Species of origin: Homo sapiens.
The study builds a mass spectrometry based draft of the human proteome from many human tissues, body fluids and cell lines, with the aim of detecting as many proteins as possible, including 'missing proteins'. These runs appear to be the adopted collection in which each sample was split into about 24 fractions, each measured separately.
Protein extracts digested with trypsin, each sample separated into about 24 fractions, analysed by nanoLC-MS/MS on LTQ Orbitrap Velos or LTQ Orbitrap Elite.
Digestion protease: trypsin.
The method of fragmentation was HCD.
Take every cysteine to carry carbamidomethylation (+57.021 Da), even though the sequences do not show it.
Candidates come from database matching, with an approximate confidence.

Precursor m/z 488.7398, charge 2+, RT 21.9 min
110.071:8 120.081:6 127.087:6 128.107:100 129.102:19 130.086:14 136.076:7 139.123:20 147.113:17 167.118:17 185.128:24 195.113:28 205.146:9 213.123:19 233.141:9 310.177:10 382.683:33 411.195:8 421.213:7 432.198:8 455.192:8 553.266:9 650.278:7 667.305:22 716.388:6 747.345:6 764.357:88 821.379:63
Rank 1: [Acetyl]-LGPNDQYK
Est. probability: 0.99
PTMs: acetylation on the N-terminus; Chemical formula: C43H65N11O15; Mass error: -1.1 ppm; Bond coverage: 6 of 7; Protein: Cytochrome c oxidase subunit NDUFA4 (NDUFA4, O00483); Position in protein: 56-63; Measured neutral mass: 975.465 Da; Order taken from the database: D5-Q6
Marked peaks:
128.107 a1
129.102 y1-H2O
130.086 y1-NH3
136.076 imm Y
147.113 y1
185.128 a2
195.113 b2-H2O
213.123 b2
310.177 b3
382.683 y6++
411.195 y7++
421.213 y3-NH3
455.192 internal PNDQ
553.266 y4
650.278 b6-NH3
667.305 b6
764.357 y6
821.379 y7